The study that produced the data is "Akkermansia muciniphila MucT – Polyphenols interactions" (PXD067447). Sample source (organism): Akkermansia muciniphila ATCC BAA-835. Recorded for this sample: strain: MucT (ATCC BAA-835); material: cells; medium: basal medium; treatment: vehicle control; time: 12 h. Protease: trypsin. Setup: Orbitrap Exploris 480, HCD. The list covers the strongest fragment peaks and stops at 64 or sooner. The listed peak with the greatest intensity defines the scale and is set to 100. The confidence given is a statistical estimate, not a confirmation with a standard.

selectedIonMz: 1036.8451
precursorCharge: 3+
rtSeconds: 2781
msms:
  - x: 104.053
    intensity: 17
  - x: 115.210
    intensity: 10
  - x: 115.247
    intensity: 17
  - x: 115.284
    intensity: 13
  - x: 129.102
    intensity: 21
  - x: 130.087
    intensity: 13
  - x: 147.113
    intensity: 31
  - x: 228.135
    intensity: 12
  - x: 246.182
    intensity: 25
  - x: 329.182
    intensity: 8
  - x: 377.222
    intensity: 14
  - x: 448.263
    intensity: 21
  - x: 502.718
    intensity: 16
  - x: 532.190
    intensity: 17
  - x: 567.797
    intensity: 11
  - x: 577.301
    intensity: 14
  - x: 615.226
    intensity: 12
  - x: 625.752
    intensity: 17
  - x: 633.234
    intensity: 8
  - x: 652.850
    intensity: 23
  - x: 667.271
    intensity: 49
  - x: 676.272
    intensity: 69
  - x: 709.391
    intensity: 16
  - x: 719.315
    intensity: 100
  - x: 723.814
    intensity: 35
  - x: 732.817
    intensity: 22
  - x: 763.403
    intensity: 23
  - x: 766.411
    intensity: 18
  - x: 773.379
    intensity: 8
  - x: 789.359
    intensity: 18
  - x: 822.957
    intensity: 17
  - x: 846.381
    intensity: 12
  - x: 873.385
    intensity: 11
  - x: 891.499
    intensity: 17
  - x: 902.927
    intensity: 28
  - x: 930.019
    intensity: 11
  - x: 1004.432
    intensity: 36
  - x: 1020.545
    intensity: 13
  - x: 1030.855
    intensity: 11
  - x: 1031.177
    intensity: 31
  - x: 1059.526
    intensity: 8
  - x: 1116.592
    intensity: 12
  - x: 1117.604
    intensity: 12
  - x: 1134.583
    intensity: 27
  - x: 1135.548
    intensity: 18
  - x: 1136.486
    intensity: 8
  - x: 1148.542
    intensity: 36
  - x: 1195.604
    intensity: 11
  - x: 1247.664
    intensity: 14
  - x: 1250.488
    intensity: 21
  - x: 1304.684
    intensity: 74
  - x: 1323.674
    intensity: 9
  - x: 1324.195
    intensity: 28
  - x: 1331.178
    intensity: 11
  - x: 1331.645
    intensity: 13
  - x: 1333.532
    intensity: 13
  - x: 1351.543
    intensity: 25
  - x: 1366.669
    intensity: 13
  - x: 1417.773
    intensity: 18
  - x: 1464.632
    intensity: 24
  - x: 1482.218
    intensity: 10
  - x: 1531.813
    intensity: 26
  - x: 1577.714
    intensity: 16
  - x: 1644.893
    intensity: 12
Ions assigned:
* 147.113 = y1
* 246.182 = y2
* 377.222 = y3
* 448.263 = y4
* 577.301 = y5
* 763.403 = y7
* 891.499 = y8
* 1020.545 = y9
* 1134.583 = y10
* 567.797 = y10²⁺
* 1247.664 = y11
* 1304.684 = y12
* 652.850 = y12²⁺
* 1417.773 = y13
* 709.391 = y13²⁺
* 1531.813 = y14
* 766.411 = y14²⁺
* 1644.893 = y15
* 822.957 = y15²⁺
* 930.019 = y17²⁺
* 1195.604 = y22²⁺
* 719.315 = b7
* 873.385 = b9
* 1004.432 = b10
* 502.718 = b10²⁺
* 1250.488 = b12
* 625.752 = b12²⁺
* 1351.543 = b13
* 676.272 = b13²⁺
* 1464.632 = b14
* 732.817 = b14²⁺
* 1577.714 = b15
* 789.359 = b15²⁺
* 846.381 = b16²⁺
* 902.927 = b17²⁺
* 1366.669 = b26²⁺
* 129.102 = y1-H2O
* 130.087 = y1-NH3
* 1333.532 = b13-H2O
* 667.271 = b13-H2O²⁺
* 723.814 = b14-H2O²⁺
* 1030.855 = precursor-H2O³⁺
* 1031.177 = precursor-NH3³⁺
* 228.135 = internal LN
* 532.190 = internal PGMMD
* 633.234 = internal PGMMDT
* 104.053 = immonium M
What it could be:
  SGARESMPGMMDTILNLGLNEKSVEAMVK 0.99
Modified residues: none | Formula: C129H222N36O44S4 | Monoisotopic mass: 3107.5123 Da | Share of listed intensity explained: 82% | Bond coverage: 19 of 28 | Source protein: Pyruvate, phosphate dikinase (Amuc_1974, B2UNS1) | Position in protein: 109-137 | Species: Akkermansia muciniphila | Order not shown by the fragments: S1-M7, P8-G9, M11-D12, S23-V24